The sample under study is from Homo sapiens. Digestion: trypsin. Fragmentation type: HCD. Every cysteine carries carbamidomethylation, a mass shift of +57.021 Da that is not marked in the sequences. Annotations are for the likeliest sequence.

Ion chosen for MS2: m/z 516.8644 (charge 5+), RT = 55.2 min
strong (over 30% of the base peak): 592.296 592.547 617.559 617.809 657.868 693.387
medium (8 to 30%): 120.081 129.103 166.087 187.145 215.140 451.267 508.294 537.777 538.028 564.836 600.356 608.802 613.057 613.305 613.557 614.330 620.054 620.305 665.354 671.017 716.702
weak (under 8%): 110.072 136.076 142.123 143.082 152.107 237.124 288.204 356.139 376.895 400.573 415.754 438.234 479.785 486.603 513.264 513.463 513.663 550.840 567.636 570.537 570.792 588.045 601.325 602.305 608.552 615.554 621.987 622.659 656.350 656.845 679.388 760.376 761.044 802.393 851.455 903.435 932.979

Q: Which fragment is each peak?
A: 288.204 y2 +LR | 451.267 y3 +Y | 614.330 y4 +Y | 802.393 y6 +GM | 903.435 y7 +T | 601.325 y10²⁺ +GLK | 665.354 y11²⁺ +Q | 486.603 y12³⁺ +K | 567.636 y14³⁺ +GW | 621.987 y15³⁺ +Y | 671.017 y16³⁺ +F | 716.702 y17³⁺ +H | 760.376 y18³⁺ +M | 215.140 b2 +LT | 656.350 y11-H2O²⁺ | 656.845 y11-NH3²⁺ | 187.145 a2 | 513.264 precursor-H2O⁵⁺ | 513.463 precursor-NH3⁵⁺ | 110.072 immonium H | 120.081 immonium F | 136.076 immonium Y | 513.663 precursor-NH3⁵⁺ M+1

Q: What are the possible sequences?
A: LTSMHFYGWKQGLKTGMYYLR (99%)